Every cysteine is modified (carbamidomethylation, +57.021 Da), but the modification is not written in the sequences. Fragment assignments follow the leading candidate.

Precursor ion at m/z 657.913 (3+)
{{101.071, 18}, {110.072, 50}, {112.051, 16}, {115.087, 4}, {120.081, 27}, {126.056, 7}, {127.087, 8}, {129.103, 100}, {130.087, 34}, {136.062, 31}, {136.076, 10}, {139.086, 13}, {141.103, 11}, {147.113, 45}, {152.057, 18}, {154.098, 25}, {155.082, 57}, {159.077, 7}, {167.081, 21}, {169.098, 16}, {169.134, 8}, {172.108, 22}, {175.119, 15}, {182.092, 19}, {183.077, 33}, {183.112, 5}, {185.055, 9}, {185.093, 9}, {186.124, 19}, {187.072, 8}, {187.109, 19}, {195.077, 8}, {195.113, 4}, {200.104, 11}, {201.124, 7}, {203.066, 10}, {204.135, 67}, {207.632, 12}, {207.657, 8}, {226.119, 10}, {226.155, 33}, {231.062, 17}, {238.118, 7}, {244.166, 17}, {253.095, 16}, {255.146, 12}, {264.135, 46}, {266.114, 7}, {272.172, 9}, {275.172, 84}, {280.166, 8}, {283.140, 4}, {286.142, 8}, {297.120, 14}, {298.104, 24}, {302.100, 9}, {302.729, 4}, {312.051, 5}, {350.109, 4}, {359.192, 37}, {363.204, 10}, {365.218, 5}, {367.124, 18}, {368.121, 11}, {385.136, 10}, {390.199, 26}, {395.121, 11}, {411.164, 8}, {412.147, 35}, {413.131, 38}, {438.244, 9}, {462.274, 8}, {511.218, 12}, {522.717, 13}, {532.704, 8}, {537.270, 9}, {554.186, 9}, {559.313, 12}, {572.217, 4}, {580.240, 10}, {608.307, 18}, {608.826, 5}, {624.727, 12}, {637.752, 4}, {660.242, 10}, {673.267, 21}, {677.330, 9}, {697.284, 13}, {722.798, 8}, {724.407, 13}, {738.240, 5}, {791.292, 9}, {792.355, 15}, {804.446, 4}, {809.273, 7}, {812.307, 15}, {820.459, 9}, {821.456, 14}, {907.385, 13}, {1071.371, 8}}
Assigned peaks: 147.11 y1 +K, 204.14 y2 +G, 275.17 y3 +A, 390.20 y4 +D, 537.27 y5 +F, 608.31 y6 +A, 200.10 b2 +QA, 129.10 y1-H2O, 130.09 y1-NH3, 186.12 y2-H2O, 187.11 y2-NH3, 677.33 y7-H3PO4, 792.36 y8-H3PO4, 907.39 y9-H3PO4, 580.24 y11-H3PO4^2, 637.75 y12-H3PO4^2, 673.27 y13-H3PO4^2, 722.80 y14-H3PO4^2, 182.09 b2-H2O, 183.08 b2-NH3, 297.12 b3-H2O, 298.10 b3-NH3, 412.15 b4-H2O, 413.13 b4-NH3, 511.22 b5-H2O, 697.28 b7-H2O, 812.31 b8-H2O, 532.70 b10-H2O^2, 101.07 a1, 172.11 a2, 159.08 internal AD-CO, 187.07 internal AD, 203.07 internal DD-CO, 231.06 internal DD, 253.10 internal DH, 286.14 internal DVA, 302.10 internal ADD, 368.12 internal DDH, 110.07 Imm-H, 120.08 Imm-F
Sequences that fit:
1) QADDVADDHDDS(+79.97)AFDAGK, confident
Modified residues: phosphorylation on S12; Calculated mass: 1970.7167 Da; Explained intensity: 56%; Species: Neurospora crassa

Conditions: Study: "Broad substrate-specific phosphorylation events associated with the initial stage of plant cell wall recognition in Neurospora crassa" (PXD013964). The analysed material came from Neurospora crassa. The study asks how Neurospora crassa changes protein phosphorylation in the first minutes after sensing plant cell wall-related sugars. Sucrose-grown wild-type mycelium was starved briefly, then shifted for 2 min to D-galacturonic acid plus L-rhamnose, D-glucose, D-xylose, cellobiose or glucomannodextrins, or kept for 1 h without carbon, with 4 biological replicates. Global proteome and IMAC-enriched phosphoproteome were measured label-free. Recorded for this sample: strain: FGSC 2489; genotype: wild type; medium: Vogel's salts, pre-grown on 2% sucrose; treatment: D-glucose; dose: 2 mM; time: 2 minute; extract: IMAC phosphopeptide enrichment. Peptides were produced with trypsin as the protease. The spectra were recorded on Q Exactive.